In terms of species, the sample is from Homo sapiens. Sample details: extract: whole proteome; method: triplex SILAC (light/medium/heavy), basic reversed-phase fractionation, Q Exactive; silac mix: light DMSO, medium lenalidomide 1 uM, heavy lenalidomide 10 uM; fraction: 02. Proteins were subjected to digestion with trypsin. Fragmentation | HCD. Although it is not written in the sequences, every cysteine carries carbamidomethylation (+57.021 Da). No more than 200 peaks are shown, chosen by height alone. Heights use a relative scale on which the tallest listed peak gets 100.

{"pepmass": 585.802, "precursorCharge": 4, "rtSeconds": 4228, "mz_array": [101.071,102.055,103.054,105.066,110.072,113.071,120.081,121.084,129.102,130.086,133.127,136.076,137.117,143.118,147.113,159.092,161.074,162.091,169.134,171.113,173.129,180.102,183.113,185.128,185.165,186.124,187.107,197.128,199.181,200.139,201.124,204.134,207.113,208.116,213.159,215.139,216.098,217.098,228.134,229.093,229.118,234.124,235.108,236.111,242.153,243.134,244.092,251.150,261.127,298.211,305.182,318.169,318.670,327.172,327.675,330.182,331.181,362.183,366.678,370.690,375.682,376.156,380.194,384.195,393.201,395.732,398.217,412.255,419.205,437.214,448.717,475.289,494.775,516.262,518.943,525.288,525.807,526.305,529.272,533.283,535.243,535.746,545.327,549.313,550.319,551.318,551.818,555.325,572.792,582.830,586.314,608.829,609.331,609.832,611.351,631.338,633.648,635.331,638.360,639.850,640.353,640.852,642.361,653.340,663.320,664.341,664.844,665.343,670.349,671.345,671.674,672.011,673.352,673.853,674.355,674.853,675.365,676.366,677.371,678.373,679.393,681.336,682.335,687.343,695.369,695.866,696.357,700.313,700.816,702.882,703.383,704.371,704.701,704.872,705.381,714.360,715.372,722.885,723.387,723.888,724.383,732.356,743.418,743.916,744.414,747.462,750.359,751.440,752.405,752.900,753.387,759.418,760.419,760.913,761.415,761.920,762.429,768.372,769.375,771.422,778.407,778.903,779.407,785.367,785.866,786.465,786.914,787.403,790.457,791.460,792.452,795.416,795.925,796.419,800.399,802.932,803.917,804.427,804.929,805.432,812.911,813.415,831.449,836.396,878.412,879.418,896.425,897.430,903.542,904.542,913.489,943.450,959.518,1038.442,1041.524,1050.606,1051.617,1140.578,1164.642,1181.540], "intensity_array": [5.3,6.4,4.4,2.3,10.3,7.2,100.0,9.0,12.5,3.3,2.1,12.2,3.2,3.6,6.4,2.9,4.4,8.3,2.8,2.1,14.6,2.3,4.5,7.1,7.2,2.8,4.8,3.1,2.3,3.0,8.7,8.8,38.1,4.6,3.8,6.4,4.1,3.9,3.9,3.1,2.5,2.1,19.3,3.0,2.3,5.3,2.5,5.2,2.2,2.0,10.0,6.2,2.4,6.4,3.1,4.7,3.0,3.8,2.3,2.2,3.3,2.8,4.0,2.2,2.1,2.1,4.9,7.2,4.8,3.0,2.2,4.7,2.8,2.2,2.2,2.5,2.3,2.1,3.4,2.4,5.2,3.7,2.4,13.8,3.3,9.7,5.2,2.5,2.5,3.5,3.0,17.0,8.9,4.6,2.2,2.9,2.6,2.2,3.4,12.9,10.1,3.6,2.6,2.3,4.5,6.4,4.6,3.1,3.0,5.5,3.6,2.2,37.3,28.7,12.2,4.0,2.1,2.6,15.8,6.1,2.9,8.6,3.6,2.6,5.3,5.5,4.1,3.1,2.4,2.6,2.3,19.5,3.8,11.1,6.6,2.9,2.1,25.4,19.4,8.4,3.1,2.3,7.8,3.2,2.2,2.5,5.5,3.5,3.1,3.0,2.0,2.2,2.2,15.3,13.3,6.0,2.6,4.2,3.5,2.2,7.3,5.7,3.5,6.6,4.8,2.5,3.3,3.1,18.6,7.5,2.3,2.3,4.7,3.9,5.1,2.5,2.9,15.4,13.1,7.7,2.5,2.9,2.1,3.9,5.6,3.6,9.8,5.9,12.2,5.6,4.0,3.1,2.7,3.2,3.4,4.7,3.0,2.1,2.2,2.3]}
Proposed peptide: ELHGPFSQVEDLERVEGITGK
Estimated probability: 0.99
Elemental formula: C102H162N28O35
Bonds covered: 14 of 20
Neutral mass: 2339.179 Da
Fragment ions: 120.081 = imm F; 207.113 = FS-CO internal; 673.352 = y(12)++; 673.853 = y(12)++ iso1; 722.885 = y(13)++; 723.387 = y(13)++ iso1; 235.108 = FS internal; 608.829 = y(11)++; 129.102 = y(1)-H2O; 674.355 = y(12)++ iso2; 110.072 = imm H; 305.182 = y(3); 896.425 = b(8); 551.318 = y(10)++; 121.084 = imm F iso1; 609.331 = y(11)++ iso1; 204.134 = y(2); 201.124 = y(4)-NH3++; 681.336 = b(6); 723.888 = y(13)++ iso2; 778.407 = y(14)-NH3++; 102.055 = a(1); 215.139 = a(2); 664.341 = y(12)-H2O++; 147.113 = y(1); 897.430 = b(8) iso1; 778.903 = y(14)-NH3++ iso1; 878.412 = b(8)-H2O; 750.359 = b(7)-H2O; 243.134 = b(2); 101.071 = imm Q; 551.818 = y(10)++ iso1; 251.150 = LH internal; 187.107 = y(2)-NH3; 419.205 = b(4)-H2O; 475.289 = y(5); 330.182 = y(9)+++; 664.844 = y(12)-H2O++ iso1; 208.116 = FS-CO internal iso1; 609.832 = y(11)++ iso2; 663.320 = b(6)-H2O; 768.372 = b(7); 216.098 = SQ internal; 380.194 = b(3); 674.853 = y(12)++ iso3; 228.134 = QV internal; 217.098 = FS-H2O internal; 362.183 = b(3)-H2O; 143.118 = GI-CO internal; 682.335 = b(6) iso1; 879.418 = b(8)-H2O iso1; 779.407 = y(14)-NH3++ iso2; 769.375 = b(7) iso1; 130.086 = y(1)-NH3; 786.914 = y(14)++; 375.682 = b(7)-H2O++; 724.383 = y(13)++ iso3; 665.343 = y(12)-H2O++ iso2; 437.214 = b(4); 236.111 = FS internal iso1; 200.139 = QV-CO internal; 494.775 = y(9)++; 186.124 = y(2)-H2O; 229.118 = VE internal; 653.340 = a(6); 448.717 = b(8)++; 635.331 = y(17)+++; 171.113 = GI internal